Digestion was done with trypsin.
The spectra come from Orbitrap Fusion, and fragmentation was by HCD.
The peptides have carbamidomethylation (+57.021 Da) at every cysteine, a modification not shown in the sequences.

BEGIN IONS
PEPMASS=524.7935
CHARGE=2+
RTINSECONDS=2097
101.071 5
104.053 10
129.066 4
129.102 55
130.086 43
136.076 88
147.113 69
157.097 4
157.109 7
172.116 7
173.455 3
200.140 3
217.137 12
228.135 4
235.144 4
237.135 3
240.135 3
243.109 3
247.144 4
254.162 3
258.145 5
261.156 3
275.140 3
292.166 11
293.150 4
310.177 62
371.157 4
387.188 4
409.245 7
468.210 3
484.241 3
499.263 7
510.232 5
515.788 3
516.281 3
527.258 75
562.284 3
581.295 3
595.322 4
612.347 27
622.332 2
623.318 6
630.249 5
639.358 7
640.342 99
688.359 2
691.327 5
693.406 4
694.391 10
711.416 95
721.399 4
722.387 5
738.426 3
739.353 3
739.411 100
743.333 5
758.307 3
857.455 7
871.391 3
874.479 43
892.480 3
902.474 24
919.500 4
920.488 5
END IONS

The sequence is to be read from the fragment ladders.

At charge 2+, a precursor m/z of 524.7935 gives a neutral mass of 1047.572 Da.

y ladder as read from the C-terminus, with water plus a proton (19.018) as the base:
y1 147.113: +128.095 = K
y2 310.177: +163.064 = Y
y3 409.245: +99.068 = V
y ion 892.480: +483.235 = a gap, left open
Taking the last y ion from MH+ leaves 156.10 = R

b ions, from the N-terminus, starting at a proton (1.007):
b2 254.162: +253.155 = a gap consistent with P + R
b ion 527.258: +273.096 = a gap consistent with C(+57.02) + L/I, or S + W
b ion 640.342: +113.084 = L/I
b ion 739.411: +99.069 = V
b ion 902.474: +163.063 = Y
Subtract the last b ion from the whole peptide (MH+, less water): 128.10 = K

From b 254.162, y 892.480 and the neutral mass: 97.06 = P

These steps get as far as RP(273.096 Da)LVYK, leaving the gaps open. Each L may be isoleucine.

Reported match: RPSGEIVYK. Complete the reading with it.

273.096 Da is SGE, whose residues add up to 273.096.
Its calculated mass is 1047.571 Da, and the precursor gives 1047.572.

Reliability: 0.99
Peak assignments: 147.113 [y1]; 310.177 [y2]; 409.245 [y3]; 892.480 [y8]; 254.162 [b2]; 527.258 [b5]; 640.342 [b6]; 739.411 [b7]; 902.474 [b8]; 129.102 [y1-H2O]; 130.086 [y1-NH3]; 292.166 [y2-H2O]; 293.150 [y2-NH3]; 237.135 [b2-NH3]; 510.232 [b5-NH3]; 622.332 [b6-H2O]; 623.318 [b6-NH3]; 721.399 [b7-H2O]; 722.387 [b7-NH3]; 499.263 [a5]; 612.347 [a6]; 711.416 [a7]; 874.479 [a8]; 515.788 [prec-H2O²⁺]; 516.281 [prec-NH3²⁺]; 371.157 [int PSGE]; 387.188 [int SGEI]; 484.241 [int PSGEI]; 136.076 [imm Y]